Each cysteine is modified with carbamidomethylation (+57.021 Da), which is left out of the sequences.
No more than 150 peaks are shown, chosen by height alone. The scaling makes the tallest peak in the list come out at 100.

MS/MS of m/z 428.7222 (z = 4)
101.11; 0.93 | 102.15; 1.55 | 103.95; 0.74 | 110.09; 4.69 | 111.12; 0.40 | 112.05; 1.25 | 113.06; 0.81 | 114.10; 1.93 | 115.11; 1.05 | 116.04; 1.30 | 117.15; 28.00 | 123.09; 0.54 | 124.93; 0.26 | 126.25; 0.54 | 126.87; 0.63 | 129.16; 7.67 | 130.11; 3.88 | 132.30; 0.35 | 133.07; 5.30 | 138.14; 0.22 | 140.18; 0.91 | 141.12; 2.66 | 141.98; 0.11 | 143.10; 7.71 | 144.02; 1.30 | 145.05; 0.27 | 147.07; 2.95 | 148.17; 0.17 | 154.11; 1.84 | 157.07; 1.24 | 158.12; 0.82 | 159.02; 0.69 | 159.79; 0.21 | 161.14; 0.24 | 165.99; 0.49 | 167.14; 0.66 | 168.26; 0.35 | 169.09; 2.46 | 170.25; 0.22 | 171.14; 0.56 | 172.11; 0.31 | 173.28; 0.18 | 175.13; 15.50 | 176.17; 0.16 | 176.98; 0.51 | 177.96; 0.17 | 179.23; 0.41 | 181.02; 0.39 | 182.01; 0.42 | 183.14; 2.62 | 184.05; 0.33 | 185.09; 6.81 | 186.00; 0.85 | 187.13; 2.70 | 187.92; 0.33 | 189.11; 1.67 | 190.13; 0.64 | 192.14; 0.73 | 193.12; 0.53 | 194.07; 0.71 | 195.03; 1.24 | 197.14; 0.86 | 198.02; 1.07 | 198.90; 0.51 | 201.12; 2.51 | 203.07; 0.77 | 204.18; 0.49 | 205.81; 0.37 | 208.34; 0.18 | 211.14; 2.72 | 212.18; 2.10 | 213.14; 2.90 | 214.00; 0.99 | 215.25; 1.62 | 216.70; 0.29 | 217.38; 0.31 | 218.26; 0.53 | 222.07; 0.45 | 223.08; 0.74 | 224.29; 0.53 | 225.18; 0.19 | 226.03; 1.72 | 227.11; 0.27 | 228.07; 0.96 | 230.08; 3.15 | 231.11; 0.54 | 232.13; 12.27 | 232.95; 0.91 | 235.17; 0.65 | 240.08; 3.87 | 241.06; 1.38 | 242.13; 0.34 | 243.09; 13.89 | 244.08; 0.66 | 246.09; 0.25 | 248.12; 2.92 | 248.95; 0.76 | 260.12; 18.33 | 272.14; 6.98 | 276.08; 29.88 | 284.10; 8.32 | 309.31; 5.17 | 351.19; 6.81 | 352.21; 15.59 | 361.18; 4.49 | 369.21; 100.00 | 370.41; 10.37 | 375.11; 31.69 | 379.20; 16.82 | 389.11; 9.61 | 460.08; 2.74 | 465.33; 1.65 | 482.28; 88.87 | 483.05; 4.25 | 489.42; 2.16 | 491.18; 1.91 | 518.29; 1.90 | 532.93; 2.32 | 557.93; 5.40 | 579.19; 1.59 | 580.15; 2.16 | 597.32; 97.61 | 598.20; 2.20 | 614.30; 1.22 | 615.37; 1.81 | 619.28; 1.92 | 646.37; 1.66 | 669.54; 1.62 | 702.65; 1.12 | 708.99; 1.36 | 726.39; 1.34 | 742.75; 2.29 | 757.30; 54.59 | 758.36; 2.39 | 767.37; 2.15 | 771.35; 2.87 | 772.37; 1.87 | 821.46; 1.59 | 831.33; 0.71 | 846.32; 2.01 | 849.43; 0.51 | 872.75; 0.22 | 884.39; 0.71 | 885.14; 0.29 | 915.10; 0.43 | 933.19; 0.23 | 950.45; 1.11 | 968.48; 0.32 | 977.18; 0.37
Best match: VQEQLHMAEKELEK
Match probability: 99%
Modifications: none
Elemental formula: C73H122N20O25S
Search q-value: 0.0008
Stretches of unproven order: V1-Q4, A8-K10
Identified fragments: 110.09 -> imm(H) | 129.16 -> y1-H2O | 147.07 -> y1 | 211.14 -> b2-NH3 | 243.09 -> b4++ | 260.12 -> y4++ | 276.08 -> y2 | 389.11 -> y3 | 489.42 -> y8++ | 557.93 -> y9++ | 597.32 -> b10++ | 846.32 -> y7

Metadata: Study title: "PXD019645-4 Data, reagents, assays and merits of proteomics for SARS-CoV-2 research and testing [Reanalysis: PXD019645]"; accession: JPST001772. Spectral libraries for DIA and PRM assays of viral proteins were also generated. Digest: trypsin. The experiment used Orbitrap Fusion Lumos as its mass spectrometer. MS2 resolution: low (0.5 m/z tolerance).